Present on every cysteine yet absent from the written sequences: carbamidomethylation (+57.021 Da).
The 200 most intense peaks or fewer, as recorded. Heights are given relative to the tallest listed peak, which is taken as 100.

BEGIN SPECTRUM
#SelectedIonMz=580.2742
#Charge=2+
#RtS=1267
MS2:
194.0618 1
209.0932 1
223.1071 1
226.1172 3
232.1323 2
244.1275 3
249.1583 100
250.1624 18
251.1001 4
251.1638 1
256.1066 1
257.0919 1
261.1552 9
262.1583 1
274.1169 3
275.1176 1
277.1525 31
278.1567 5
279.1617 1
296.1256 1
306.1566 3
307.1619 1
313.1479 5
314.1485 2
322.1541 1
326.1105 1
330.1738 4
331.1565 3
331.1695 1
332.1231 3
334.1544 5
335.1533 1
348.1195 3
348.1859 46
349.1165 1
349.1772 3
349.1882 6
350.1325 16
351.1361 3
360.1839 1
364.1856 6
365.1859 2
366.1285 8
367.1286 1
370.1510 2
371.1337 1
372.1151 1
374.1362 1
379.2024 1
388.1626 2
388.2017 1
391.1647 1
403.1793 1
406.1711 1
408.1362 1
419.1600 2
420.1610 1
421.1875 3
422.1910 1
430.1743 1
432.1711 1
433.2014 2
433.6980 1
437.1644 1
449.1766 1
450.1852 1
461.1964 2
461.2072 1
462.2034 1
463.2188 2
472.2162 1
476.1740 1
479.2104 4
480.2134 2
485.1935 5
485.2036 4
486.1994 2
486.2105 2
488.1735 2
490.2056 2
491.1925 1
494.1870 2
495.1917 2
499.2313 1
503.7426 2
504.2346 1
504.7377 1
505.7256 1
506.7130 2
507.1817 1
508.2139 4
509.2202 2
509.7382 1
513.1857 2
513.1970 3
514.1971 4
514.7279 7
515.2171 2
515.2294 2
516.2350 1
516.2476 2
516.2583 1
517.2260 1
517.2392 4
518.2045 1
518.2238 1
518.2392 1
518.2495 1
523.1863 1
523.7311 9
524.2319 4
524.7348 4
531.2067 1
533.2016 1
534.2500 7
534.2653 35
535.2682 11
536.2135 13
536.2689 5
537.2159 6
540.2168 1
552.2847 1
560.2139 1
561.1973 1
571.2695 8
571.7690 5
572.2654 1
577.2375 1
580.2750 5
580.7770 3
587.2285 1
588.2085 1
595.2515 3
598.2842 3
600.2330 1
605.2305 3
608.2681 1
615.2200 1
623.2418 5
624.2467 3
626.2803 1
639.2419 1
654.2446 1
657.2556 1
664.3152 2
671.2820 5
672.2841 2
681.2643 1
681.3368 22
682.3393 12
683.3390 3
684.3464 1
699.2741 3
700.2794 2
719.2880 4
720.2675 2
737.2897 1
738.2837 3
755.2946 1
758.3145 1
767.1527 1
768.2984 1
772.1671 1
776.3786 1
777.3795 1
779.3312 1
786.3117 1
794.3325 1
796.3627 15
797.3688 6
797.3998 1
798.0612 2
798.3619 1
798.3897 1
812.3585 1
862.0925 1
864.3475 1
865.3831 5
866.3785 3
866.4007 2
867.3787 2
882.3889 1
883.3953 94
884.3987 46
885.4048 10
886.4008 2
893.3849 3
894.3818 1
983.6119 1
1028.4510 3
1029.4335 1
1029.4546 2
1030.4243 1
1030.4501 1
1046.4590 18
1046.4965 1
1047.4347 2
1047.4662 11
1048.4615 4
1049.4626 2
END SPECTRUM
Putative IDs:
- IYSDFWSNK 99%
Molecular formula: C55H74N12O16 | Theoretical neutral mass: 1158.5346 Da | Precursor mass error: -0.6 ppm | Explained intensity: 80% | Source protein: photosystem I (psaB, D9IXI4) | Residues: 415-423 | Measured neutral mass: 1158.534 Da | Order not shown by the fragments: N8-K9
Peaks accounted for:
mz,ion
249.16,a2
883.40,y7
348.19,y3
884.40,y7 13C
534.27,y4
277.15,b2
681.34,y5
250.16,a2 13C
1046.46,y8
350.13,int. SDF
796.36,y6
536.21,int. SDFW
682.34,y5 13C
535.27,y4 13C
1047.47,y8 13C
885.40,y7 13C2
261.16,y2
523.73,y8++
366.13,int. YSD
571.27,p-H2O++
514.73,y8-H2O++
349.19,y3 13C
797.37,y6 13C
364.19,b3
537.22,int. SDFW 13C
571.77,p-H2O++ 13C
580.28,p++
334.15,int. FW
865.38,y7-H2O
278.16,b2 13C
536.27,y4 13C2
251.10,int. YS
479.21,b4
524.23,y8++ 13C
524.73,y8++ 13C2
517.24,y4-NH3
330.17,y3-H2O
1048.46,y8 13C2
306.16,int. FW-CO
331.16,y3-NH3
351.14,int. SDF 13C
244.13,y2-NH3
348.12,int. YSD-H2O
513.20,int. YSDF
332.12,int. SDF-H2O
274.12,int. WS
1028.45,y8-H2O
866.38,y7-H2O 13C
683.34,y5 13C2
580.78,p++ 13C
421.19,int. FWS
598.28,a5
515.23,y8-H2O++ 13C
388.16,int. WSN
515.22,y8-NH3++
480.21,b4 13C
886.40,y7 13C3
433.20,y7-H2O++
664.32,y5-NH3
370.15,int. WSN-H2O
516.25,y4-H2O
365.19,b3 13C
1029.45,y8-H2O 13C
867.38,y7-H2O 13C2
1049.46,y8 13C3
461.21,b4-H2O
367.13,int. YSD 13C
223.11,int. YS-CO
275.12,int. WS 13C
572.27,p-H2O++ 13C2
256.11,int. WS-H2O
608.27,b5-H2O
626.28,b5
518.24,y4-NH3 13C
251.16,a2 13C2
262.16,y2 13C
779.33,y6-NH3
812.36,b6
307.16,int. FW-CO 13C
422.19,int. FWS 13C
1029.43,y8-NH3
684.35,y5 13C3
279.16,b2 13C2
1030.45,y8-H2O 13C2

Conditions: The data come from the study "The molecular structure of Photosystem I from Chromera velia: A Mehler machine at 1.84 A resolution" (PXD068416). The biological material was derived from Chromera velia. The sample: extract: in-gel tryptic digest. Proteins were digested with trypsin. MS/MS acquired on timsTOF SCP.